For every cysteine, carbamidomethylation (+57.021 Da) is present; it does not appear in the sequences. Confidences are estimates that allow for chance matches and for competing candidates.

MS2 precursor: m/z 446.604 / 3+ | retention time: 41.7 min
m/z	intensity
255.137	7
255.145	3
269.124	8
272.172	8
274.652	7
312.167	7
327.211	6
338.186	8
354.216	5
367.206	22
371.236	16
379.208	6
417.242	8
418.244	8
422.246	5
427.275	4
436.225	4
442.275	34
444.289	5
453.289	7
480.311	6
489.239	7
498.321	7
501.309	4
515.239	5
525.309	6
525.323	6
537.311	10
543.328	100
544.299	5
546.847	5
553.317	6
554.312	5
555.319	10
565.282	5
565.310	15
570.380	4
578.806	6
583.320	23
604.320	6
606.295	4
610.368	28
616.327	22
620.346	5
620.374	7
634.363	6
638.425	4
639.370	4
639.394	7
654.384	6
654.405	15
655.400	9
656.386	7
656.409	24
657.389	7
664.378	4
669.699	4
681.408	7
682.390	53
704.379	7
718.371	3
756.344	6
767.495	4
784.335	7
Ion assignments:
272.172	y2+ +PR
371.236	y3+ +V
442.275	y4+ +A
543.328	y5+ +T
656.409	y6+ +I
583.320	b5+
682.390	b6+ +V
255.145	y2-NH3+
354.216	y3-NH3+
525.309	y5-H2O+
639.394	y6-NH3+
367.206	b3-H2O+
565.310	b5-H2O+
664.378	b6-H2O+
Leading candidate: EVRPTVITAVPR
Confidence: 99%
Intensity explained: 48% | Backbone bonds with an ion: 6 of 11 | Neutral mass: 1336.790 Da | Residues whose order the peaks leave open: E1-T5, P11-R12

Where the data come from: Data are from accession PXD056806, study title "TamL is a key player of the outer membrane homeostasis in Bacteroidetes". Organism(s): Flavobacterium johnsoniae. Recorded for this sample: medium: CYE medium. Proteins were cut into peptides with trypsin. Acquisition instrument: timsTOF Pro.